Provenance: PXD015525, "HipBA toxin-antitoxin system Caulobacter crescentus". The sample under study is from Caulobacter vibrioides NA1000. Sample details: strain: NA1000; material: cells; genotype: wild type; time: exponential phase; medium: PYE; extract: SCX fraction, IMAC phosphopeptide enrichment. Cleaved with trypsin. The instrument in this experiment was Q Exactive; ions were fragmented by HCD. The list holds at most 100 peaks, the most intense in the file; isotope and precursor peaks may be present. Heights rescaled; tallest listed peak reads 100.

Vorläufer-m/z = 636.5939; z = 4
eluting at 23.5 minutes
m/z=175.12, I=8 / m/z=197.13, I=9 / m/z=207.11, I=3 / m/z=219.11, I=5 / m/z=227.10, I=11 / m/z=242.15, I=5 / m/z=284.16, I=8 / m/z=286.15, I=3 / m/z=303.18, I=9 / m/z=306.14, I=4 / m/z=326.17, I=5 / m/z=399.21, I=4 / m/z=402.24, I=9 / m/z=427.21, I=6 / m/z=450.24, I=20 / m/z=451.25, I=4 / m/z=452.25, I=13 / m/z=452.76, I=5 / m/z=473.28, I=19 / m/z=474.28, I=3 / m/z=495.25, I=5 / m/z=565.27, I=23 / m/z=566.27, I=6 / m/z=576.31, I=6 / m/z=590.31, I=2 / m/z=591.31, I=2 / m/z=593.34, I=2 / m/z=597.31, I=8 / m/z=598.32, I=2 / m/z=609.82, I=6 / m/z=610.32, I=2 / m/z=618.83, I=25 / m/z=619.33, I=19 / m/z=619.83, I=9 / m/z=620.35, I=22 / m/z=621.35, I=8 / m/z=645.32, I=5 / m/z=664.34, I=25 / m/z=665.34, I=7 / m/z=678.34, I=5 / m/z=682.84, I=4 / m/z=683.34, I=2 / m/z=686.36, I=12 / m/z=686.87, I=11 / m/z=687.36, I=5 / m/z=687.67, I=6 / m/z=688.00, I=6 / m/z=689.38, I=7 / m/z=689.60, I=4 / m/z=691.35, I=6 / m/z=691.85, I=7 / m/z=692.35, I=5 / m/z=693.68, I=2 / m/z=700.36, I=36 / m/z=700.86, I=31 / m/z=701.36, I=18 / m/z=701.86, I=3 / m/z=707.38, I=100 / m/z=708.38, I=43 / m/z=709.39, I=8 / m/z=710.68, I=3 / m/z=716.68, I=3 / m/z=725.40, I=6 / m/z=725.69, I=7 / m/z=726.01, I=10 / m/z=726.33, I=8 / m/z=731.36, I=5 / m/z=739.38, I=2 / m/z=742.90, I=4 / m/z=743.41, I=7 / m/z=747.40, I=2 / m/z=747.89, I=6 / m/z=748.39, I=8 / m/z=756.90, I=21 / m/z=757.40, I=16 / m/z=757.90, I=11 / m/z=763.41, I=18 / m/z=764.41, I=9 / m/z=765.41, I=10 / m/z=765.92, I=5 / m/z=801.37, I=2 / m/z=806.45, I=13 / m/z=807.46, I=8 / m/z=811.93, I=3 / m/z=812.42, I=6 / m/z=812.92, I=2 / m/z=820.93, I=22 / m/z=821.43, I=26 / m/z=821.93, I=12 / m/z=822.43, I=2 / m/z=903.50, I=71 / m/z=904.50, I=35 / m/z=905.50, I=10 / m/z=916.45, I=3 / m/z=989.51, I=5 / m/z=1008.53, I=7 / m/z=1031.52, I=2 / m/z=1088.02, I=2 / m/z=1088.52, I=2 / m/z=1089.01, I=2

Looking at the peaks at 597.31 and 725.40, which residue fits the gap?
Measured gap 128.09 versus residue mass 128.09: a match to lysine (K).

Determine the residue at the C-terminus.
Arginine [R].

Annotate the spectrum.
175.12  y1
303.18  y2
402.24  y3
473.28  y4
620.35  y5
707.38  y6
806.45  y7
903.50  y8
452.25  y8++
219.11  b2
427.21  b4
597.31  b6
725.40  b7
590.31  b12++
618.83  b13++
700.36  b14++
756.90  b15++
820.93  b16++
286.15  y2-NH3
609.82  b13-H2O++
691.35  b14-H2O++
691.85  b14-NH3++
747.89  b15-H2O++
811.93  b16-H2O++
812.42  b16-NH3++
399.21  a4
197.13  int PV
242.15  int LQ
284.16  int PVS
306.14  int SFA
452.76  y8++ iso1
474.28  y4 iso1
598.32  b6 iso1
610.32  b13-H2O++ iso1
619.33  b13++ iso1
619.83  b13++ iso2
621.35  y5 iso1
692.35  b14-NH3++ iso1
700.86  b14++ iso1
701.36  b14++ iso2
701.86  b14++ iso3
708.38  y6 iso1
709.39  y6 iso2
748.39  b15-H2O++ iso1
757.40  b15++ iso1
757.90  b15++ iso2
807.46  y7 iso1
812.92  b16-NH3++ iso1
821.43  b16++ iso1
821.93  b16++ iso2
822.43  b16++ iso3
904.50  y8 iso1
905.50  y8 iso2

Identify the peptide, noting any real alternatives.
#1 FAAHGLKPAGTQGYLQPVSFAVQR, 0.99

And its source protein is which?
M28-family zinc peptidase (CCNA_02662, A0A0H3CB63), residues 68 to 91.

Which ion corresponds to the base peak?
Identity of m/z 707.38: y6 - the last 6 residues (SFAVQR), charge 1+.

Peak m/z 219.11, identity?
At m/z 219.11 the ion is b2, which denotes the first 2 residues (FA), charge 1+.